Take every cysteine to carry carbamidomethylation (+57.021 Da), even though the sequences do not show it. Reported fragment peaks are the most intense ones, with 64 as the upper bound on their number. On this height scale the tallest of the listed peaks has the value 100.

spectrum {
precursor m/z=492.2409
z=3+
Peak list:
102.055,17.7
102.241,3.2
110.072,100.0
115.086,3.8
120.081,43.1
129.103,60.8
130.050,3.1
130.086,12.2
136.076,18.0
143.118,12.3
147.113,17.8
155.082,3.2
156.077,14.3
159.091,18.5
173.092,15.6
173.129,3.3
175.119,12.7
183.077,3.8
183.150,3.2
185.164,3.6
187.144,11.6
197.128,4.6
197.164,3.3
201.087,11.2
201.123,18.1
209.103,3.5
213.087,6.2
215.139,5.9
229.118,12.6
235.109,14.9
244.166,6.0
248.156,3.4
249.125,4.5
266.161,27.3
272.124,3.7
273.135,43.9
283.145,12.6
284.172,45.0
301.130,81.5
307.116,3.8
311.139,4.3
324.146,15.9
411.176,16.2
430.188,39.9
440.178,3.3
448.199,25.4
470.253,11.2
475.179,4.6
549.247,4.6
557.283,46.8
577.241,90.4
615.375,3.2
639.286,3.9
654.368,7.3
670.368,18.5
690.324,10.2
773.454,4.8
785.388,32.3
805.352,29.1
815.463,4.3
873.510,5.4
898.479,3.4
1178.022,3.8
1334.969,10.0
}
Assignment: HYFEIDLSWHK (prob. 99%)
Mass error: -2.2 ppm; Backbone bonds with an ion: 9 of 10; Organism: Verticillium dahliae; Observed mass: 1473.701 Da; Order not shown by the fragments: H1-Y2
Ion assignments:
- imm E, 102.055
- imm H, 110.072
- imm F, 120.081
- y1-H2O, 129.103
- y1-NH3, 130.086
- imm Y, 136.076
- y1, 147.113
- imm W, 159.091
- int. LS-CO, 173.129
- int. LS, 201.123
- int. ID, 229.118
- y2-H2O, 266.161
- a2, 273.135
- int. YF-CO, 283.145
- y2, 284.172
- b2, 301.130
- int. YF, 311.139
- int. WH, 324.146
- int. SWH, 411.176
- b3-H2O, 430.188
- int. YFE, 440.178
- b3, 448.199
- y3, 470.253
- a4, 549.247
- y4, 557.283
- b4, 577.241
- y5, 670.368
- b5, 690.324
- y6, 785.388
- b6, 805.352
- y7, 898.479

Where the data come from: Source species: Verticillium dahliae JR2. Sample conditions: strain: JR2; material: mycelium; medium: potato dextrose medium; time: 72 h growth; extract: GFP-Trap affinity pull-down. Proteins were cut into peptides with trypsin. Source instrument: Q Exactive HF. Processing: isotope clusters collapsed and converted to charge 1; other peaks left as measured.